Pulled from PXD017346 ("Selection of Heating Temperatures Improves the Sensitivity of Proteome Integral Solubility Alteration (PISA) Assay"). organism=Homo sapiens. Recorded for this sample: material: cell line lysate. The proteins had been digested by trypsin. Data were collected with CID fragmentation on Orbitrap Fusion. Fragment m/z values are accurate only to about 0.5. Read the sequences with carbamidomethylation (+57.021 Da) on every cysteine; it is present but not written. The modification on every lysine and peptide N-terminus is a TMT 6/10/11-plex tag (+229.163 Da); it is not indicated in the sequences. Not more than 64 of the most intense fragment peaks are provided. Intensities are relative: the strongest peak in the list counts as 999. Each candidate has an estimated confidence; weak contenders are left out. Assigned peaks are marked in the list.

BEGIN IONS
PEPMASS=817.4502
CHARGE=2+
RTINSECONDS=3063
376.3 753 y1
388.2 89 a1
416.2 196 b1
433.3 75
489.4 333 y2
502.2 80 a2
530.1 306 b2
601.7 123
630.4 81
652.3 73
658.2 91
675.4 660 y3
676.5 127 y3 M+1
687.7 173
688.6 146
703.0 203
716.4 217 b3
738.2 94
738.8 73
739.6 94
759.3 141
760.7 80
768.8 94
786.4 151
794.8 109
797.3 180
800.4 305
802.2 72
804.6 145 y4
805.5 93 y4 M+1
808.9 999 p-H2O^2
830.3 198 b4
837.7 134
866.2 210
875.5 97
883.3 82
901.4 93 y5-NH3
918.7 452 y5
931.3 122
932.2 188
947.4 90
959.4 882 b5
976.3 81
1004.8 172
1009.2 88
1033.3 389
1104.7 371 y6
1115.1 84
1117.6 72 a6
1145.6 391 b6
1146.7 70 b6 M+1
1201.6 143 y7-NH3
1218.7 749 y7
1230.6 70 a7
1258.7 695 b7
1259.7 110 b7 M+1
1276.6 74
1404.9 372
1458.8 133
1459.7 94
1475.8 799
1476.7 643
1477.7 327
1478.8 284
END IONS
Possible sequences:
#1 WNWNEWLK | secure
PTMs: only the fixed ones; Formula: C74[13C]8H114N16[15N]2O17; Monoisotopic mass: 1632.8818 Da; Taxon: Homo sapiens; Residues the ladder does not order: none